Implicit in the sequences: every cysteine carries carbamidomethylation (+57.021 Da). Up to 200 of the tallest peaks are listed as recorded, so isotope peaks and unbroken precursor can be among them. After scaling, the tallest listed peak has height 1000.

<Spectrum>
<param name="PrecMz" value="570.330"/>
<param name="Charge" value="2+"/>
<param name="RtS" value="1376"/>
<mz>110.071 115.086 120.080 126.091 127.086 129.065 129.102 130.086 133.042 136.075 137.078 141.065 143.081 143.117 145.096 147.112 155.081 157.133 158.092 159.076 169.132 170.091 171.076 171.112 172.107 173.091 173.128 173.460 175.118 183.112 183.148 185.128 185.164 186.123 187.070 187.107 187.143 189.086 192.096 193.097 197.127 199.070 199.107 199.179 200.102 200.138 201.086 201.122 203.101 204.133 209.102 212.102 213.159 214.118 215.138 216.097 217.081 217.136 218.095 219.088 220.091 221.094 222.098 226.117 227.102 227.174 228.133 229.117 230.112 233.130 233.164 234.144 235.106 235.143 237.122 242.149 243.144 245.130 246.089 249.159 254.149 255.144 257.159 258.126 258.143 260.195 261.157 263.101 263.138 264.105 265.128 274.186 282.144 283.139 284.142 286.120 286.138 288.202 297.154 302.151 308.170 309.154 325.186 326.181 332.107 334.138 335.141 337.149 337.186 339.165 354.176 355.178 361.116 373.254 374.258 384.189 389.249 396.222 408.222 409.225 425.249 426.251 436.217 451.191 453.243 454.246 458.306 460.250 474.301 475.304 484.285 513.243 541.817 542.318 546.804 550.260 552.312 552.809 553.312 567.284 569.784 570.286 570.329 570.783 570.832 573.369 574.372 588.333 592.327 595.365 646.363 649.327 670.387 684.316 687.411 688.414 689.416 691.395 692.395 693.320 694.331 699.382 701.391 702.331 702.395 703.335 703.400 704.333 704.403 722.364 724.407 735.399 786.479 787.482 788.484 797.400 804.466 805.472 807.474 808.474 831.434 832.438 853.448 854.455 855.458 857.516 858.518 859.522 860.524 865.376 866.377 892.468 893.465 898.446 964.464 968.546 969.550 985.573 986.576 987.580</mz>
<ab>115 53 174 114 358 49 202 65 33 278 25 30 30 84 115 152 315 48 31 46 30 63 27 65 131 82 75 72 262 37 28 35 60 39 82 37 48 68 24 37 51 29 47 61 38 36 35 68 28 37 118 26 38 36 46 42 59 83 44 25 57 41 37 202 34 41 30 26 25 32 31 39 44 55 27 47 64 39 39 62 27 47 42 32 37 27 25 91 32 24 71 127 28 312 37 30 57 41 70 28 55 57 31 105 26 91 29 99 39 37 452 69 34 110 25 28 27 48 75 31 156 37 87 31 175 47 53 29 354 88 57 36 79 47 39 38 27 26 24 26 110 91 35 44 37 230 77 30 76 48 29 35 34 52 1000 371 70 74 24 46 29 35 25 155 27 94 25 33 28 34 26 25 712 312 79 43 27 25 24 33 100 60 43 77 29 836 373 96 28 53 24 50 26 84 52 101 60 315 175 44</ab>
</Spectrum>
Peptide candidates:
#1 GPQAVNVEVVK (fairly confident, 90%)
Mods: none
Calculated monoisotopic mass: 1138.6346 Da
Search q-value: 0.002
Precursor neutral mass: 1138.645 Da
Order not fixed by the main ion series: E8-V10
Annotation:
  127.086 a2
  129.102 y1-H2O
  130.086 y1-NH3
  143.117 internal AV-CO
  147.112 y1
  155.081 b2
  171.112 internal AV
  172.107 internal QA-CO
  186.123 internal VN-CO
  200.102 internal QA
  214.118 internal VN
  255.144 a3
  265.128 b3-H2O
  283.139 b3
  284.142 b3 13C
  337.149 b4-NH3
  354.176 b4
  355.178 b4 13C
  436.217 b5-NH3
  453.243 b5
  454.246 b5 13C
  474.301 y4
  475.304 y4 13C
  484.285 y9-H2O²⁺
  541.817 y10²⁺
  542.318 y10²⁺ 13C
  550.260 b6-NH3
  567.284 b6
  570.329 precursor²⁺
  570.832 precursor²⁺ 13C
  573.369 y5
  574.372 y5 13C
  649.327 b7-NH3
  670.387 y6-NH3
  687.411 y6
  688.414 y6 13C
  689.416 y6 13C2
  786.479 y7
  787.482 y7 13C
  788.484 y7 13C2
  857.516 y8
  858.518 y8 13C
  859.522 y8 13C2
  860.524 y8 13C3
  968.546 y9-NH3
  969.550 y9-NH3 13C
  985.573 y9
  986.576 y9 13C
  987.580 y9 13C2

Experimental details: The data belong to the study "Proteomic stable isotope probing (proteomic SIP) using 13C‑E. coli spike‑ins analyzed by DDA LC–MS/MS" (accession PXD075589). Sample details: organism: mouse gut microbiome with Escherichia coli spike-in; material: feces peptides spiked with E. coli peptides; treatment: 13C-labeled E. coli peptide spike-in; dose: 50 atom% 13C. Protein cleavage by trypsin. MS/MS on Orbitrap Fusion, fragmentation by HCD.